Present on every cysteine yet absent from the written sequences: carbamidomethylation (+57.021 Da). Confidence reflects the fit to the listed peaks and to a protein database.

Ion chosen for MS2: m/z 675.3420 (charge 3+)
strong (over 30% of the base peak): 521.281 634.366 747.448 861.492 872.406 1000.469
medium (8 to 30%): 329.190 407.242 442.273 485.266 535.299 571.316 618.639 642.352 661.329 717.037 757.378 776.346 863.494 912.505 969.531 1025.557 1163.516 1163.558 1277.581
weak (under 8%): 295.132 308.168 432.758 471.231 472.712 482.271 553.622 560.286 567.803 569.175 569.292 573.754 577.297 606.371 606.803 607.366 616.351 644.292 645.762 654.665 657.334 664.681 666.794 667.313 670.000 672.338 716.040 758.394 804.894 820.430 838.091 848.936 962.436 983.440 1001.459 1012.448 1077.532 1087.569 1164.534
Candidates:
  HAVVNLINYQDDAELAT(-h2o)R, 85%
  none of these, 15%
PTMs: dehydration on T17
Elemental formula: C88H138N26O29
Error: -4.0 ppm
Cleavages seen: 13 of 17
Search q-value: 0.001
Protein match: Catenin beta-1 (CTNNB1, P35222)
Protein positions: 134-151
Residues the ladder does not order: H1-V3, A16-R18
Peak assignments: b3 = 308.168 | y3 = 329.190 | b4 = 407.242 | y4 = 442.273 | b5 = 521.281 | b10-H2O^2 = 567.803 | y5 = 571.316 | y10-NH3^2 = 573.754 | a6 = 606.371 | b6-H2O = 616.351 | b6 = 634.366 | y6 = 642.352 | b7 = 747.448 | y7 = 757.378 | b8 = 861.492 | y8 = 872.406 | y9-NH3 = 983.440 | y9 = 1000.469 | y10 = 1163.516 | y11 = 1277.581

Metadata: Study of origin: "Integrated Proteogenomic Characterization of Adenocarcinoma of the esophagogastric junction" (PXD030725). The sample comes from Homo sapiens. Sample conditions: material: esophagogastric junction tissue. The peptides result from digestion with trypsin. Mass spectrometer: autoflex.